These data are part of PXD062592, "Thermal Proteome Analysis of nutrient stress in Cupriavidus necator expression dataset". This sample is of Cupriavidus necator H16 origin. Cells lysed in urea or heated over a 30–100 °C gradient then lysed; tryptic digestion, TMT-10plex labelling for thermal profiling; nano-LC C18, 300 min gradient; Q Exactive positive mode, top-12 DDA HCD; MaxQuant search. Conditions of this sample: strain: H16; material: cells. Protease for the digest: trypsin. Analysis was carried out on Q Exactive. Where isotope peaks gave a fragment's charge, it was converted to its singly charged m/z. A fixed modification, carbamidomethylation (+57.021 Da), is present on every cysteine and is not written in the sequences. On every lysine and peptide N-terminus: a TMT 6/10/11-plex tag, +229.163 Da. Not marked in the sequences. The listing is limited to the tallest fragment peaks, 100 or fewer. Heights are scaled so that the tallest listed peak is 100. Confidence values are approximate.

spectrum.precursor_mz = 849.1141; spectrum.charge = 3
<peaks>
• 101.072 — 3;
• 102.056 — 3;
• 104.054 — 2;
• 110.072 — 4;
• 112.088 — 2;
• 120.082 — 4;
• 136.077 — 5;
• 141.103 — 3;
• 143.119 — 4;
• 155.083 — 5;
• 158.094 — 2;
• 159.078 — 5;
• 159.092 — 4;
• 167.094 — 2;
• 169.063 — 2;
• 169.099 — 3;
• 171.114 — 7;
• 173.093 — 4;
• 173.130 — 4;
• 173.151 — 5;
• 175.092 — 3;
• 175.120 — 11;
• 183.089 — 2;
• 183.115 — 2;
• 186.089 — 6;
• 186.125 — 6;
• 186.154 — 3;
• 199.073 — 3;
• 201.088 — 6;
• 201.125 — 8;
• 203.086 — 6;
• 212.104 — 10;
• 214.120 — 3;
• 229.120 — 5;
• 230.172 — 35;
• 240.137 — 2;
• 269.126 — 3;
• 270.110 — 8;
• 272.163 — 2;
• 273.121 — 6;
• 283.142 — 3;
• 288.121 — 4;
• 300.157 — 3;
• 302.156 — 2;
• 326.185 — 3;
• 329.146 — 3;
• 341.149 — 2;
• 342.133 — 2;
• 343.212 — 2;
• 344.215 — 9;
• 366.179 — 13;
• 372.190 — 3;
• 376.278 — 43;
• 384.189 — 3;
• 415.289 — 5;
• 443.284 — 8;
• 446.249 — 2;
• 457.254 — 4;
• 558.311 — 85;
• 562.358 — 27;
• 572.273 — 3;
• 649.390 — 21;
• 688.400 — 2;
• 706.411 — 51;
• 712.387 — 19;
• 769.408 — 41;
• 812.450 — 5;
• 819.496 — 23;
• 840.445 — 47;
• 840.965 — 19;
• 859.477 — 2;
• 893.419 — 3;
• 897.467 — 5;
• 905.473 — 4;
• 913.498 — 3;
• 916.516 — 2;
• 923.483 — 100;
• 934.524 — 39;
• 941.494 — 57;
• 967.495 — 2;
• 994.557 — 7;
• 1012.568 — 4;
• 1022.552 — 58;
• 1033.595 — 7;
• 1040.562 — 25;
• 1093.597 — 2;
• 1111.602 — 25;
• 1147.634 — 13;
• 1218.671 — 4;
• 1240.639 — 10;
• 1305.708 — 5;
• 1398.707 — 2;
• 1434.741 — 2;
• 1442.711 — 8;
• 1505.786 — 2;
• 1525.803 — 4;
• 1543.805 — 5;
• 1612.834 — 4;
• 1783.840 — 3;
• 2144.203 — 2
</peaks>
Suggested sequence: NVDPGGATVAESANVDLGSWK
Match confidence: 0.99
Other candidates: none
Error: -0.8 ppm; From protein: Tol-Pal system protein TolB (tolB, Q0K7W5); Location: 101-121; Precursor neutral mass: 2544.320 Da; Stretches of unproven order: P4-G5
Marked peaks: {"y1 +K": 376.278, "y2 +W": 562.358, "y3 +S": 649.390, "y4 +G": 706.411, "y5 +L": 819.496, "y6 +D": 934.524, "y7 +V": 1033.595, "y8 +N": 1147.634, "y9 +A": 1218.671, "y10 +S": 1305.708, "y11 +E": 1434.741, "y12 +A": 1505.786, "b1 +N": 344.215, "b2 +V": 443.284, "b3 +D": 558.311, "b5 +PG": 712.387, "b6 +G": 769.408, "b7 +A": 840.445, "b8 +T": 941.494, "b9 +V": 1040.562, "b10 +A": 1111.602, "b11 +E": 1240.639, "b13 +SA": 1398.707, "y4-H2O": 688.400, "y6-H2O": 916.516, "b8-H2O": 923.483, "b9-H2O": 1022.552, "b10-H2O": 1093.597, "a2": 415.289, "a7": 812.450, "a8": 913.498, "a9": 1012.568, "internal-VA-CO": 143.119, "internal-PG": 155.083, "internal-AN-CO": 158.094, "internal-SA": 159.078, "internal-VA": 171.114, "internal-AT": 173.093, "internal-TV-CO": 173.130, "internal-TV-H2O": 183.115, "internal-AN": 186.089, "internal-NV-CO": 186.125, "internal-AE": 201.088, "internal-TV": 201.125, "internal-PGG": 212.104, "internal-NV": 214.120, "internal-DL": 229.120, "internal-DPG": 270.110, "internal-ATV": 272.163, "internal-SAN": 273.121, "internal-PGGA": 283.142, "internal-AES": 288.121, "internal-VAE": 300.157, "internal-NVD": 329.146, "internal-SANV": 372.190, "internal-PGGAT": 384.189, "imm E": 102.056, "imm W": 159.092, "tag ion": 230.172}